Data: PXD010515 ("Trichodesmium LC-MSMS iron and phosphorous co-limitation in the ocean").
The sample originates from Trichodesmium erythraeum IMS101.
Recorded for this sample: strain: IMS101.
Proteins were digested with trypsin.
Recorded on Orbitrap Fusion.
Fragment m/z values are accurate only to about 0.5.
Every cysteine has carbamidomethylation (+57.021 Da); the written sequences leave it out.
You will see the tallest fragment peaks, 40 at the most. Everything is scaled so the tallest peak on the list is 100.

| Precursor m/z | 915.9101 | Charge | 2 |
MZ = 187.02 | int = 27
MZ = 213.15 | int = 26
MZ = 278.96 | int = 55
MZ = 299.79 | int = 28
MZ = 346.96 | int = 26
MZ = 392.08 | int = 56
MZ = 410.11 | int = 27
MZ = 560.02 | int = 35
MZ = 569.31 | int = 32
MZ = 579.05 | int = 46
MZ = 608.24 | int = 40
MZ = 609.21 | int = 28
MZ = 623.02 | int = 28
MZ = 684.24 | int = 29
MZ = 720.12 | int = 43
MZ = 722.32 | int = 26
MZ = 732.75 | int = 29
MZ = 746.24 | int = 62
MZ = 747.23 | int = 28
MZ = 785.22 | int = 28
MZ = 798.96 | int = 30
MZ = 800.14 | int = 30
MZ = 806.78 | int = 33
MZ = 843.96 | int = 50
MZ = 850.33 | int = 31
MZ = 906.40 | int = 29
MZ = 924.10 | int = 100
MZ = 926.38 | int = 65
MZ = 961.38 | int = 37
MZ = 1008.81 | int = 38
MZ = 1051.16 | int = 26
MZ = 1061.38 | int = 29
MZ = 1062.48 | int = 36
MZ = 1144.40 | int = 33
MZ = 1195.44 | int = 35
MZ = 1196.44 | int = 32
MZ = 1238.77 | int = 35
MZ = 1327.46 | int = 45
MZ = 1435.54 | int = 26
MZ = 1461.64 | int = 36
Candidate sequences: {"YDIIMSEELETECAK": "90%"}
Modifications: only the fixed ones
Elemental formula: C77H123N17O30S2
Error: -0.4 ppm
Cleavages seen: 5 of 14
Protein match: Sulfotransferase (Tery_2110, Q113H8)
Residues: 266-280
Precursor neutral mass: 1829.806 Da
Residues the ladder does not order: Y1-D2, I4-M5, S6-E8, L9-E10, T11-K15
Identified fragments: b2 278.96, b3 392.08, y5 608.24, y12 2+ or y6-NH3 720.12, y7 850.33, y10 1195.44, y10 isotope 1196.44, b12-H2O 1435.54